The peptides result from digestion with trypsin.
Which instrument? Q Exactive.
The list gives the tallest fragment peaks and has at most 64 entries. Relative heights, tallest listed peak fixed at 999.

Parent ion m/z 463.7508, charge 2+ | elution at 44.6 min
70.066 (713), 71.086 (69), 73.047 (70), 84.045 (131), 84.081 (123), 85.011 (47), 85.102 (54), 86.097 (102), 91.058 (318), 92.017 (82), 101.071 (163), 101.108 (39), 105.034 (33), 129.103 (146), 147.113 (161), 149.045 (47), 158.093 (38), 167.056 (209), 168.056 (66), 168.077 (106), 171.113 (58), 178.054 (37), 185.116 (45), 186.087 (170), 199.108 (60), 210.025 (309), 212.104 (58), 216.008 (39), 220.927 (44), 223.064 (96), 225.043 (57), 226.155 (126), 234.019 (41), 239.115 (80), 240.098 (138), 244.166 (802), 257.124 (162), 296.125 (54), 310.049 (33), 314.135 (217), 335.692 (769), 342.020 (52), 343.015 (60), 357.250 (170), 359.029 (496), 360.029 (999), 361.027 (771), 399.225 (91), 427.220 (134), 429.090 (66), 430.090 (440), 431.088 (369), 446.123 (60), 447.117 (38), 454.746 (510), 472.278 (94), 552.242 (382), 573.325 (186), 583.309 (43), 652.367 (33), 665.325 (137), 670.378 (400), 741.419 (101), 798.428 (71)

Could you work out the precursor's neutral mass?
925.487 Da, from (m/z − 1.00728) × 2.

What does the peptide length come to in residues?
9 residues.

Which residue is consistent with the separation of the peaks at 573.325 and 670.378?
It works out to 97.053, which fits proline (P) (residue mass 97.053).

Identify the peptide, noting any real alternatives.
QGAPTDLPK (99%)

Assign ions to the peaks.
70.066,immonium P
84.045,immonium Q-NH3
84.081,immonium K-NH3
86.097,immonium L/I
101.071,a1
101.108,immonium K
129.103,y1-H2O
147.113,y1
158.093,a2
168.077,b2-H2O
171.113,int. PT-CO
186.087,b2
199.108,int. PT
226.155,y2-H2O
239.115,b3-H2O
240.098,b3-NH3
244.166,y2
257.124,b3
296.125,int. PTD-H2O
314.135,int. PTD
335.692,y6++
357.250,y3
427.220,int. PTDL
454.746,precursor-H2O++
472.278,y4
552.242,b6-H2O
573.325,y5
652.367,y6-H2O
665.325,b7-H2O
670.378,y6
741.419,y7

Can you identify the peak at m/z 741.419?
The ion y7 gives the peak at m/z 741.419; it corresponds to the last 7 residues (APTDLPK), charge 1+.

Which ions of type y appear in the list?
y1, y2, y3, y4, y5, y6 and y7.